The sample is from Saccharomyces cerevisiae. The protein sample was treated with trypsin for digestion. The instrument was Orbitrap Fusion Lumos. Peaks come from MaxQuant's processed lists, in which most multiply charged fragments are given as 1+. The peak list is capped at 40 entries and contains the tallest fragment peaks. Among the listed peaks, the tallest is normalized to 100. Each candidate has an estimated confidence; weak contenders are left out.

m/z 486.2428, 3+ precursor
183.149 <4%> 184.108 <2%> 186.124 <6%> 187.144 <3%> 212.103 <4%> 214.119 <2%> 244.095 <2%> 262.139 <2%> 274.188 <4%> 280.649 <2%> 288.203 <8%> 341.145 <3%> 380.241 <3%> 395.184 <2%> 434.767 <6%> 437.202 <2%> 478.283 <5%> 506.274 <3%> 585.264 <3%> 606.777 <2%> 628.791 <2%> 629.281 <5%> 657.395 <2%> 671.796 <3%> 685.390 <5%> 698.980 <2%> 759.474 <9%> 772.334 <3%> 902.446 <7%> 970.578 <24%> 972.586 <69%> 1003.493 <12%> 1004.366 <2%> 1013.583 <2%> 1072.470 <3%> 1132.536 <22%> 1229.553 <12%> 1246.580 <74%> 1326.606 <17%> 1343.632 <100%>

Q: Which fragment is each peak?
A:
* 280.649 = y4²⁺
* 395.184 = y6²⁺ +ND
* 902.446 = y7 +I
* 1003.493 = y8 +T
* 1132.536 = y9 +E
* 1246.580 = y10 +N
* 1343.632 = y11 +P
* 772.334 = y6-NH3
* 1229.553 = y10-NH3
* 1326.606 = y11-NH3
* 437.202 = b4-NH3
* 183.149 = a2
* 184.108 = internal PN-CO
* 212.103 = internal PN
* 244.095 = internal NE
* 341.145 = internal PNE

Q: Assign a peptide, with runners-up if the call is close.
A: {"LPNETINDRNDR": 0.99}

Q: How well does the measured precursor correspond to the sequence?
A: The calculated value is m/z 486.2428, and the resulting error is 0.0 ppm.

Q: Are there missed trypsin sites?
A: 1, C-terminal to R9.

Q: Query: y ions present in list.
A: y4, y6, y7, y8, y9, y10 and y11.